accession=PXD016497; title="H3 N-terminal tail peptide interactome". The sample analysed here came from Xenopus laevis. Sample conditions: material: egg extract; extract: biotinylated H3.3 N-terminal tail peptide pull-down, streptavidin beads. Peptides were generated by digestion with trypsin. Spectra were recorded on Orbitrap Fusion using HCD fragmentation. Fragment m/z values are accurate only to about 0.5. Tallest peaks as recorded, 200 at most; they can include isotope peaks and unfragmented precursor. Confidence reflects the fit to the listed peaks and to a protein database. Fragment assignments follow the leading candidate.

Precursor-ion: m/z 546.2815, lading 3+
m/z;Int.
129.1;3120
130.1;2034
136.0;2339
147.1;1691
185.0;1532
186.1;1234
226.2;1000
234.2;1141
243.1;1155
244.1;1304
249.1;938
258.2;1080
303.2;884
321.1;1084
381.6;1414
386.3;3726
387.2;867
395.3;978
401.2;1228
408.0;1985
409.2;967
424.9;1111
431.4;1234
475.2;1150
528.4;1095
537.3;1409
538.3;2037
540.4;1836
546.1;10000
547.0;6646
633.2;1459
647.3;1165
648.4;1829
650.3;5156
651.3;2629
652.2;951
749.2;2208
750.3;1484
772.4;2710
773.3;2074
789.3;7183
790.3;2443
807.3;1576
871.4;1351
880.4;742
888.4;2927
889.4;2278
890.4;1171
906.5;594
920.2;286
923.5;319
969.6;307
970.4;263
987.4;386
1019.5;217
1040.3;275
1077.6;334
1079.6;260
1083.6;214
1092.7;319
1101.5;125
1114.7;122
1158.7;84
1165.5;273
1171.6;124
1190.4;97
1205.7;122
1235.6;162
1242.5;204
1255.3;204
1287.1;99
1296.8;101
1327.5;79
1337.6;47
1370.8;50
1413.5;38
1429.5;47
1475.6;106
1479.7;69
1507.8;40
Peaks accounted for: 789.3 [b_6]; 650.3 [y_6]; 129.1 [y_1-H2O]; 888.4 [b_7]; 772.4 [b_6-NH3]; 651.3 [y_6 13C]; 790.3 [b_6 13C]; 749.2 [y_7]; 408.0 [y_4]; 540.4 [precursor-H2O+++]; 147.1 [y_1]; 633.2 [y_6-NH3]; 871.4 [b_7-NH3]; 234.2 [y_2]; 424.9 [y_8++]; 528.4 [b_4-NH3]; 321.1 [y_3]; 395.3 [b_6++]; 303.2 [y_3-H2O]; 987.4 [b_8]; 969.6 [b_8-H2O]; 1083.6 [b_9-H2O]; 1101.5 [b_9]
Leading candidate: QLRFEDVVNQSSSK
Posterior probability: 0.99
PTMs: none
Chemical formula: C69H113N21O25
Explained intensity: 42%
Bond coverage: 8 of 13
Precursor neutral mass: 1635.823 Da